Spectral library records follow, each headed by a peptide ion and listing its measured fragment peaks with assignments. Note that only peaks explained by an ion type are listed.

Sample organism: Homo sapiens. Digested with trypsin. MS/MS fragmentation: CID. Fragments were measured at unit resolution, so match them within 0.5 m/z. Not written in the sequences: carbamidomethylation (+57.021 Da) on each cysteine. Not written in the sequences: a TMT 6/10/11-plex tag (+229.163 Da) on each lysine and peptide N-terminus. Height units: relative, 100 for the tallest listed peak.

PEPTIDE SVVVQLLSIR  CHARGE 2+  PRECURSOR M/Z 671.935
317.11; 22 [b1]
358.13; 8 [y3-17]
375.10; 10 [y3]
388.17; 11 [a2]
416.19; 29 [b2]
471.24; 8 [y4-17]
487.25; 7 [a3]
488.17; 11 [y4]
515.23; 40 [b3]
516.30; 8 [b3 isotope]
601.25; 11 [y5]
614.33; 39 [b4]
662.92; 100 [precursor-18^2+]
729.24; 21 [y6]
742.28; 47 [b5]
828.41; 38 [y7]
829.48; 6 [y7 isotope]
855.53; 44 [b6]
927.39; 40 [y8]
928.58; 14 [y8 isotope]
968.53; 33 [b7]
1026.57; 19 [y9]
1037.55; 12 [b8-18]
1055.46; 12 [b8]
1150.58; 7 [b9-18]
Confidence: 99%

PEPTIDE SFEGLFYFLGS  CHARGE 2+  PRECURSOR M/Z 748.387
258.06; 3 [y3-18]
276.07; 4 [y3]
405.12; 2 [y4-18]
423.19; 6 [y4]
586.17; 11 [y5]
715.21; 4 [y6-18]
733.30; 10 [y6]
739.33; 100 [precursor-18^2+]
763.23; 10 [b5]
910.32; 15 [b6]
911.36; 2 [b6 isotope]
1073.45; 16 [b7]
1074.39; 4 [b7 isotope]
1220.64; 18 [b8]
1221.54; 4 [b8 isotope]
1333.58; 2 [b9]
Confidence: 99%

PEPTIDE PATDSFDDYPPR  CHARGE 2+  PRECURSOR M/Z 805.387
352.16; 5 [y3-17]
369.18; 5 [y3]
398.18; 3 [b2]
514.23; 2 [y4-18]
515.23; 3 [y4-17]
532.18; 100 [y4]
533.14; 15 [y4 isotope]
586.26; 4 [a4]
614.23; 27 [b4]
615.32; 4 [b4 isotope]
642.35; 3 [y11^2+]
647.20; 19 [y5]
648.23; 3 [y5 isotope]
701.28; 2 [b5]
796.46; 19 [precursor-18^2+]
848.47; 2 [b6]
963.50; 24 [b7]
996.58; 22 [y8]
1060.38; 2 [b8-18]
1078.57; 100 [b8]
1212.43; 3 [y10]
1223.65; 5 [b9-18]
1241.53; 9 [b9]
Confidence: 99%

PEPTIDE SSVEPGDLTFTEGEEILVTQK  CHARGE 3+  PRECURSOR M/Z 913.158
376.22; 48 [y1]
377.22; 9 [y1 isotope]
487.14; 8 [y2-17]
503.19; 21 [b3]
504.23; 45 [y2]
505.39; 19 [y2 isotope]
587.19; 5 [y3-18]
588.20; 6 [y3-17]
605.25; 89 [y3]
606.23; 24 [y3 isotope]
632.27; 56 [b4]
633.27; 17 [b4 isotope]
686.26; 8 [y4-18]
704.26; 49 [y4]
705.26; 22 [y4 isotope]
737.94; 8 [b12-18^2+]
786.18; 5 [b6]
799.42; 6 [y5-18]
812.09; 9 [y12^2+]
817.32; 26 [y5]
818.48; 17 [y5 isotope]
840.32; 9 [b14^2+]
895.61; 44 [b15-18^2+]
904.40; 21 [b15^2+]
960.99; 45 [b16^2+]
1008.42; 6 [b17-18^2+]
1014.38; 9 [b8]
1017.93; 87 [b17^2+]
1059.52; 5 [y7]
1067.52; 100 [b18^2+]
1115.44; 10 [b9]
1118.19; 62 [y18^2+]
1262.57; 17 [b10]
1263.51; 11 [b10 isotope]
Confidence: 99%

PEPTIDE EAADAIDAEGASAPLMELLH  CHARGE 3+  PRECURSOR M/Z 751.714
382.20; 2 [y3]
493.74; 15 [b8^2+]
511.25; 5 [y4]
558.28; 17 [b9^2+]
586.81; 44 [b10^2+]
616.24; 3 [b4]
622.27; 72 [b11^2+]
642.21; 2 [y5]
656.84; 30 [b12-18^2+]
665.85; 34 [b12^2+]
687.17; 12 [b5]
692.39; 82 [b13-18^2+]
800.30; 16 [b6]
801.41; 3 [b6 isotope]
852.35; 100 [y7]
853.37; 21 [y7 isotope]
915.34; 9 [b7]
916.43; 2 [b7 isotope]
923.42; 34 [y8]
924.61; 8 [y8 isotope]
986.45; 6 [b8]
1010.41; 24 [y9]
1011.47; 10 [y9 isotope]
1081.54; 4 [y10]
1115.40; 4 [b9]
1120.45; 4 [y11-18]
1138.43; 8 [y11]
1139.41; 3 [y11 isotope]
Confidence: 99%